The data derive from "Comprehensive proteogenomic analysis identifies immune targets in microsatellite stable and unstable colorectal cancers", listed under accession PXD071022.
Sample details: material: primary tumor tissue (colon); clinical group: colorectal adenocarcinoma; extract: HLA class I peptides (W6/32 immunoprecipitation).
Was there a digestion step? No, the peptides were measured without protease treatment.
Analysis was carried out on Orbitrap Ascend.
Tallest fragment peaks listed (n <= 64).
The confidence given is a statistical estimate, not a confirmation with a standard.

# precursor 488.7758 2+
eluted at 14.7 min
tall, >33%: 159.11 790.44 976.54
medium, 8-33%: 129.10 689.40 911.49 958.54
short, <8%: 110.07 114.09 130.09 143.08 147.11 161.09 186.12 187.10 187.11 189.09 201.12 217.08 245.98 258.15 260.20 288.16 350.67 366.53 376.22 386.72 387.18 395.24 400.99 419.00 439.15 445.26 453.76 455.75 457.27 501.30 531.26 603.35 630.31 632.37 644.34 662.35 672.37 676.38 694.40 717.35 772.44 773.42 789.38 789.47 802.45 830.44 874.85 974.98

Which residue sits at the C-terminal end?
Residue: lysine (K).

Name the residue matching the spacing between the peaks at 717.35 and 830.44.
A residue mass of 113.08, that of leucine or isoleucine (L/I), matches the observed gap of 113.09.

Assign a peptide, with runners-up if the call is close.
{"SVTGSREIK": "almost certain, 99%"}

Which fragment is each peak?
y1-H2O+ = 129.10, y1-NH3+ = 130.09, y1+ = 147.11, a2+ = 159.11, b2+ = 187.11, VT internal = 201.12, VTG internal = 258.15, y2+ = 260.20, b3+ = 288.16, b7-NH3++ = 350.67, y7-H2O++ = 386.72, y8++ = 445.26, y5+ = 632.37, y6-NH3+ = 672.37, y6+ = 689.40, b7+ = 717.35, y7-NH3+ = 773.42, y7+ = 790.44, a8+ = 802.45, b8+ = 830.44, precursor+ = 976.54

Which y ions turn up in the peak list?
y1, y2, y5, y6, y7 and y8.

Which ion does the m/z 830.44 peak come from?
For m/z 830.44, the assignment is b8+: the first 8 residues (SVTGSREI), charge 1+.

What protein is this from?
SH3 domain-binding glutamic acid-rich-like protein 3 (SH3BGRL3, Q9H299), residues 10 to 18.

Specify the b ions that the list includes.
b2, b3, b7 and b8.